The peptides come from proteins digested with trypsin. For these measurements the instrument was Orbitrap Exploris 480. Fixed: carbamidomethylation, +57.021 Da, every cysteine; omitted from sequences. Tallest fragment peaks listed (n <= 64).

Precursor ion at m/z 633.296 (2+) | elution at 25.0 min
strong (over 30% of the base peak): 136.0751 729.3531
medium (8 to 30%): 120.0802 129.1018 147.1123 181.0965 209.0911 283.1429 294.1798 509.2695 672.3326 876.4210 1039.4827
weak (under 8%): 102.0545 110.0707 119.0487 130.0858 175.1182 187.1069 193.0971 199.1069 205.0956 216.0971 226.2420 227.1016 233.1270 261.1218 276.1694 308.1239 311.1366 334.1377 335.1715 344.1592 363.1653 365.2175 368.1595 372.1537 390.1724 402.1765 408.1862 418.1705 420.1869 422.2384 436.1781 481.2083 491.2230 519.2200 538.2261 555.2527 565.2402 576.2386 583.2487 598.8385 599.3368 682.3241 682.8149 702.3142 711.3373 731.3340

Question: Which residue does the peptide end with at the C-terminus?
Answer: Lysine, symbol K.

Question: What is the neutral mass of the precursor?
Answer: Neutral mass: 1264.577 Da; formula: (m/z − 1.00728) × 2.

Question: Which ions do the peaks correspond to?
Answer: 147.11 [y1 +K], 294.18 [y2 +F], 365.22 [y3 +A], 422.24 [y4 +G], 509.27 [y5 +S], 672.33 [y6 +Y], 729.35 [y7 +G], 876.42 [y8 +F], 1039.48 [y9 +Y], 227.10 [b2 +EP], 129.10 [y1-H2O], 130.09 [y1-NH3], 276.17 [y2-H2O], 711.34 [y7-H2O], 209.09 [b2-H2O], 372.15 [b3-H2O], 519.22 [b4-H2O], 576.24 [b5-H2O], 102.05 [a1], 199.11 [a2], 205.10 [int FG], 216.10 [int SGA], 233.13 [int PY-CO], 261.12 [int PY], 283.14 [int YF-CO], 308.12 [int GYS], 311.14 [int YF], 363.17 [int SGAF], 368.16 [int YFG], 120.08 [imm. F], 136.08 [imm. Y]

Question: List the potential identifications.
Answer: EPYFGYSGAFK
Confidence: 99%

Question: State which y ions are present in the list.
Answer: y1, y2, y3, y4, y5, y6, y7, y8 and y9.

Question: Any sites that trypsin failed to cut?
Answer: No.